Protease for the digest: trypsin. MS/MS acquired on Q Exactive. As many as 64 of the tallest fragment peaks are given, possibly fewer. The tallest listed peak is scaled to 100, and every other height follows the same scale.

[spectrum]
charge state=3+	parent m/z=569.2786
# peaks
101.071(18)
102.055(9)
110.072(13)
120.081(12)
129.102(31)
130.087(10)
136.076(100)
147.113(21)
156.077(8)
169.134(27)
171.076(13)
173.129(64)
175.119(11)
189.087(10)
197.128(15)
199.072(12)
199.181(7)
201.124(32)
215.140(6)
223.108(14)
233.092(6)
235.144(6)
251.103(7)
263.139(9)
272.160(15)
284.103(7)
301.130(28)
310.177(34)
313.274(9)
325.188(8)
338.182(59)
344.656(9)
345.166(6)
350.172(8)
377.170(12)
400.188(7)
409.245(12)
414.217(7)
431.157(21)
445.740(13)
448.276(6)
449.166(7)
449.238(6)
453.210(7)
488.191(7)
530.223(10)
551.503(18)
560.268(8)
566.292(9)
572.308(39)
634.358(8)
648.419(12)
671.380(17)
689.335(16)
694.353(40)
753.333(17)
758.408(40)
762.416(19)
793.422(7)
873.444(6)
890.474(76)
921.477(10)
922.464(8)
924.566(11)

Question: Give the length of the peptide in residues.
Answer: 15 residues long.

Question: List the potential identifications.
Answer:
1) TVAMNNGQPVQIDYR (prob. 0.90)

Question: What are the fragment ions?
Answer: 175.119 y1, 338.182 y2, 453.210 y3, 566.292 y4, 694.353 y5, 793.422 y6, 890.474 y7, 445.740 y7^2+, 201.124 b2, 272.160 b3, 873.444 y7-17, 173.129 a2, 325.188 internal QPV, 101.071 Q immonium, 136.076 Y immonium

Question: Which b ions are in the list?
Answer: b2 and b3.

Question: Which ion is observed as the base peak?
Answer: m/z 136.076 is assigned as Y immonium, that is, the immonium ion of tyrosine.

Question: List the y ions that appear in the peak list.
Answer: y1, y2, y3, y4, y5, y6 and y7.